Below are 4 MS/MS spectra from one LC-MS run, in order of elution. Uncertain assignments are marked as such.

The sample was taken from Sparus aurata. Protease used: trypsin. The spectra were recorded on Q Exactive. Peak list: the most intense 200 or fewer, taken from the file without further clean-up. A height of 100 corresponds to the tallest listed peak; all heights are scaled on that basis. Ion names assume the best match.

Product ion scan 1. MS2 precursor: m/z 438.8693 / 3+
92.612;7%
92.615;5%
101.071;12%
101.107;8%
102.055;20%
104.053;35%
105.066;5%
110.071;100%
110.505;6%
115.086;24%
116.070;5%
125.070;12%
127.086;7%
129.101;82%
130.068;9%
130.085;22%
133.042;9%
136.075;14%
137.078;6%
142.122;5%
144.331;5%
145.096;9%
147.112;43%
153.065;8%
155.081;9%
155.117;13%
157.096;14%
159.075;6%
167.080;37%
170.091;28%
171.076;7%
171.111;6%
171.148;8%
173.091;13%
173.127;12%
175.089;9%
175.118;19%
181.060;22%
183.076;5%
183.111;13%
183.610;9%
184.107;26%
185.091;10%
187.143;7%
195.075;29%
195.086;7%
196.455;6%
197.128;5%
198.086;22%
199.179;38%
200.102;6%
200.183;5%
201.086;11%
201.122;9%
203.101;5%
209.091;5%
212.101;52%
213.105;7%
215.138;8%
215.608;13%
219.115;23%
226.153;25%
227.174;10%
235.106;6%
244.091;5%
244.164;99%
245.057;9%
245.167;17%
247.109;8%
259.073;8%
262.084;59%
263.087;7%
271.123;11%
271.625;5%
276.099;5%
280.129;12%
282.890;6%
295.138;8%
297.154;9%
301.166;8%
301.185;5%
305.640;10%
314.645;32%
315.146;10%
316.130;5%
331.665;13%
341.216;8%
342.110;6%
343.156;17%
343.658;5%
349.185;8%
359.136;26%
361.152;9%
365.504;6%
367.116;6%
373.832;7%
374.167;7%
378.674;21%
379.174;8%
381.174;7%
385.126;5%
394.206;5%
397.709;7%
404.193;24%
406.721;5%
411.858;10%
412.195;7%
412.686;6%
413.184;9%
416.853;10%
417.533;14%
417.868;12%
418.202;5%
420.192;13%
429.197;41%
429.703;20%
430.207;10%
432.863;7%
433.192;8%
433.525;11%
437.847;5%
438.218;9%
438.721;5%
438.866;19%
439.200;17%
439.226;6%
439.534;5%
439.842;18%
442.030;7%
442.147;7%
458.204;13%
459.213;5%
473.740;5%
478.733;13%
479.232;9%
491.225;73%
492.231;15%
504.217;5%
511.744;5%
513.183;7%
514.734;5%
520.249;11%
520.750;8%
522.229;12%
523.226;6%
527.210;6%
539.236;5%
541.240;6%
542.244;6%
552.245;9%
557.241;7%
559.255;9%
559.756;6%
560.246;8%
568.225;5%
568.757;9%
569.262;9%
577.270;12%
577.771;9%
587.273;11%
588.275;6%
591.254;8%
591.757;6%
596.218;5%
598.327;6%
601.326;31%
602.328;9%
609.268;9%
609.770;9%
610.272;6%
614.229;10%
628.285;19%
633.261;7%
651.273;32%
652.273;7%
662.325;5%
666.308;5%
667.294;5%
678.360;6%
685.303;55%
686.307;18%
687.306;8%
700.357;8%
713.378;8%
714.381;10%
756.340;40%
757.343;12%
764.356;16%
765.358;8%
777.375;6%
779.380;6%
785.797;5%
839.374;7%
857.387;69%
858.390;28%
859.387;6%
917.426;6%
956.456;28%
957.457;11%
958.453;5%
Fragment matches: no ion series assigned
Best hit: unassigned

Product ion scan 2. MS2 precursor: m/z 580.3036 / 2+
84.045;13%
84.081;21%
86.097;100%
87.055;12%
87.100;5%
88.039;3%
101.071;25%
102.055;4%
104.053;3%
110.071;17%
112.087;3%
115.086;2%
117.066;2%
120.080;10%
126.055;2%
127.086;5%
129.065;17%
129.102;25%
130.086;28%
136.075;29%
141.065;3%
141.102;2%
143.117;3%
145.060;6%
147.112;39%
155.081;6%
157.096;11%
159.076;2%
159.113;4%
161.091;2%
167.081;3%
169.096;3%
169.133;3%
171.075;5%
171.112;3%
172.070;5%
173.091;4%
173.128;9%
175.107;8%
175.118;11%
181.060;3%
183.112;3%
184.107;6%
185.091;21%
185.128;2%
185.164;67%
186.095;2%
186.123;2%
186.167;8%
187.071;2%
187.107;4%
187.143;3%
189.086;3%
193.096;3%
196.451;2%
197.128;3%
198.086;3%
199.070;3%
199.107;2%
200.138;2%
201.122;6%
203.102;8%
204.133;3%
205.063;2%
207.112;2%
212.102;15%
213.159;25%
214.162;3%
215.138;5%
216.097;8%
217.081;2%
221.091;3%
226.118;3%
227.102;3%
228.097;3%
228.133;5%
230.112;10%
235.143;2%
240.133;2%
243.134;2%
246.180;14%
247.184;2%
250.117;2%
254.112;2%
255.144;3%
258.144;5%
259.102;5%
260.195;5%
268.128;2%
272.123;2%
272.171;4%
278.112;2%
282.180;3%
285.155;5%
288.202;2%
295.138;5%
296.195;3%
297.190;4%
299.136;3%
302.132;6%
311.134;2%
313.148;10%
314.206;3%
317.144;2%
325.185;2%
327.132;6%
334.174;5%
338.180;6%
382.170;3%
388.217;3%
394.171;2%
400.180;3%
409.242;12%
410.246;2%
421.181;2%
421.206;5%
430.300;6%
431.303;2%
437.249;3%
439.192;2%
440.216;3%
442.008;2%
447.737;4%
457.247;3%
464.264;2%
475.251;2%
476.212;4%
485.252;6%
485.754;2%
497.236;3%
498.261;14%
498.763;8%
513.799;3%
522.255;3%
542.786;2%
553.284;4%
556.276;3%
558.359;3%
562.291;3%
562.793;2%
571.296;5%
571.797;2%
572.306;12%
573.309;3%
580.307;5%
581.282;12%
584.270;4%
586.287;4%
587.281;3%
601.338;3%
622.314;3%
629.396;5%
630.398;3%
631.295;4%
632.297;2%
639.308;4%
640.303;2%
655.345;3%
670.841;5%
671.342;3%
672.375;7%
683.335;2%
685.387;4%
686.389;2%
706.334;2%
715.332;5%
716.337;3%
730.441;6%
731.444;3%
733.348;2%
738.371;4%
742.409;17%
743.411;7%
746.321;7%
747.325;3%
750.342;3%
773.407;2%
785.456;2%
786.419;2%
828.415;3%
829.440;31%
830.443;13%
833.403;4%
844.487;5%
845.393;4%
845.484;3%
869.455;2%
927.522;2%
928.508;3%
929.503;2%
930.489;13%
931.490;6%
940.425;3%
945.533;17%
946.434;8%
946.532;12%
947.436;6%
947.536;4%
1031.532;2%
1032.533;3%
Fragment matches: no ion series assigned
Best hit: no confident match

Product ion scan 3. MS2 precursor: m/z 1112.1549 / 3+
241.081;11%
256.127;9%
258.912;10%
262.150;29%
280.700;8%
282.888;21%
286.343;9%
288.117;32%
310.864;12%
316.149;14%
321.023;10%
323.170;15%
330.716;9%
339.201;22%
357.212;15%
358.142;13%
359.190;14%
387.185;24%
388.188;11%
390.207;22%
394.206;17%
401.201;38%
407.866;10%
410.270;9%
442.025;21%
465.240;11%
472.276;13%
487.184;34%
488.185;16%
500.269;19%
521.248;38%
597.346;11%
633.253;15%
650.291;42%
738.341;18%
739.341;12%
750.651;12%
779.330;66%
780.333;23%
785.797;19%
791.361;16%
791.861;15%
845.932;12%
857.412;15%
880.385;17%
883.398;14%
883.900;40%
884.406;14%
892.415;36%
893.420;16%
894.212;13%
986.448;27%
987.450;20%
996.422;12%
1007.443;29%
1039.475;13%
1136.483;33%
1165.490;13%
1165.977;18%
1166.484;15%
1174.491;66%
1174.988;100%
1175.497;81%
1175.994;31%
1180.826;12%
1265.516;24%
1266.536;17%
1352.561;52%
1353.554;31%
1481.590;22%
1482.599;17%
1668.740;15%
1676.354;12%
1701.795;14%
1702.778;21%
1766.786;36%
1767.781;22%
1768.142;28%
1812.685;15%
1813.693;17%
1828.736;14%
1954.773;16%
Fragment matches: no ion series assigned
Best hit: not identified

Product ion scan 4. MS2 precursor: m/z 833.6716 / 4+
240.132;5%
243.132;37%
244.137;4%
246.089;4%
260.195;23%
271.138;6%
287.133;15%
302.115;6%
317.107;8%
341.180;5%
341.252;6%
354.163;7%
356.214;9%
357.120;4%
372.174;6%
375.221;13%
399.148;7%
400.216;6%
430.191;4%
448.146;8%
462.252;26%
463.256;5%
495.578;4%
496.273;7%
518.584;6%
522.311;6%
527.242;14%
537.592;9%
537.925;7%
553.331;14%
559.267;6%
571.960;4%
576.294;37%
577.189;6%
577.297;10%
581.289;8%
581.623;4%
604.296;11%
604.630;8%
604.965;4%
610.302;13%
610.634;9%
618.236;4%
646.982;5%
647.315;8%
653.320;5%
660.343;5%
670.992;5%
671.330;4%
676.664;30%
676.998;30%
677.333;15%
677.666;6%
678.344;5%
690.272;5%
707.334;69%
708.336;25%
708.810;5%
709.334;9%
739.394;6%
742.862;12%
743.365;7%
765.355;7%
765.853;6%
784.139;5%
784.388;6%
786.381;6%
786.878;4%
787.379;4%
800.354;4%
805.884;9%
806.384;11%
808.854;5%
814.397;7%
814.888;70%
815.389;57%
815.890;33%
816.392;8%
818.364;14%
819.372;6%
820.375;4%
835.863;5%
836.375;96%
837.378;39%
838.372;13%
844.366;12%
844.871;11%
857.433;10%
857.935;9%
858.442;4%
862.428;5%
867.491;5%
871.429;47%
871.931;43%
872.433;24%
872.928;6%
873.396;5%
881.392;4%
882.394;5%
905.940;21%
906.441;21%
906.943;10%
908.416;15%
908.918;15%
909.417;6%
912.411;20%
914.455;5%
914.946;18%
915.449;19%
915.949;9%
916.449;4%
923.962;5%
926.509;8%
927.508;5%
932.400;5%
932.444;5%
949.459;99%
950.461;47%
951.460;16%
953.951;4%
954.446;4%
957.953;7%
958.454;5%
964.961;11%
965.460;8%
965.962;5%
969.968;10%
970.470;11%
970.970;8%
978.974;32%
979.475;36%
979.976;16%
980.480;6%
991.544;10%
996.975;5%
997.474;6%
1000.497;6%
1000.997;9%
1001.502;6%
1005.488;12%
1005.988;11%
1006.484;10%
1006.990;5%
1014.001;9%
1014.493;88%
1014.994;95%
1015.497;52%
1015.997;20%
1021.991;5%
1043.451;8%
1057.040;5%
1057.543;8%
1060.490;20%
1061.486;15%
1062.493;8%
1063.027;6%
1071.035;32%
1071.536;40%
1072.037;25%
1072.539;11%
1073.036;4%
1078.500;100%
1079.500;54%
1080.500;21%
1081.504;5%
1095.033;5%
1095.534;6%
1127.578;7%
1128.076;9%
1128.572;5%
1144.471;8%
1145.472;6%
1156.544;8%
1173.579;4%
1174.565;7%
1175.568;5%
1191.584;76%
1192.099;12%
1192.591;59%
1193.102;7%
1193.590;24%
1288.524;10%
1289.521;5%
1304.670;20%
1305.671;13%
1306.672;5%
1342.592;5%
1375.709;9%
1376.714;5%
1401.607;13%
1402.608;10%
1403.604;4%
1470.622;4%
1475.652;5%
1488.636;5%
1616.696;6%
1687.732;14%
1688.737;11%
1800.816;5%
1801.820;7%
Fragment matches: 260.195 (y2 +LK) | 375.221 (y3 +D) | 462.252 (y4 +S) | 576.294 (y5 +N) | 707.334 (y6 +M) | 836.375 (y7 +E) | 949.459 (y8 +L) | 1078.500 (y9 +E) | 1191.584 (y10 +L) | 1304.670 (y11 +L) | 1375.709 (y12 +A) | 341.252 (b3 +IVK) | 814.397 (b15++) | 914.455 (b17++ +IS) | 1014.001 (b19++ +QA) | 559.267 (y5-NH3) | 818.364 (y7-H2O) | 1060.490 (y9-H2O) | 1173.579 (y10-H2O) | 1174.565 (y10-NH3) | 805.884 (b15-NH3++) | 862.428 (b16-NH3++) | 905.940 (b17-NH3++) | 969.968 (b18-NH3++) | 1005.488 (b19-NH3++) | 243.132 (internal LE) | 246.089 (internal MN) | 287.133 (internal SQA) | 317.107 (internal NSD) | 341.180 (internal KPD) | 354.163 (internal ELE-H2O) | 356.214 (internal LLE) | 372.174 (internal ELE) | 400.216 (internal ISQA) | 430.191 (internal NSDL) | 448.146 (internal MNSD) | 618.236 (internal PDEFE) | 244.137 (internal LE 13C) | 463.256 (y4 13C) | 577.297 (y5 13C) | 708.336 (y6 13C) | 709.334 (y6 13C2) | 806.384 (b15-NH3++ 13C) | 819.372 (y7-H2O 13C) | 820.375 (y7-H2O 13C2) | 837.378 (y7 13C) | 906.441 (b17-NH3++ 13C) | 906.943 (b17-NH3++ 13C2) | 950.461 (y8 13C) | 951.460 (y8 13C2) | 970.470 (b18-NH3++ 13C) | 970.970 (b18-NH3++ 13C2) | 1005.988 (b19-NH3++ 13C) | 1006.484 (b19-NH3++ 13C2) | 1006.990 (b19-NH3++ 13C3) | 1061.486 (y9-H2O 13C) | 1062.493 (y9-H2O 13C2) | 1079.500 (y9 13C) | 1080.500 (y9 13C2) | 1081.504 (y9 13C3) | 1175.568 (y10-NH3 13C) | 1192.591 (y10 13C) | 1193.590 (y10 13C2) | 1305.671 (y11 13C) | 1306.672 (y11 13C2) | 1376.714 (y12 13C)
Best hit: IVKPNGEKPDEFESGISQALLELEMNSDLK picked at isotope +1 - strong
PTMs: none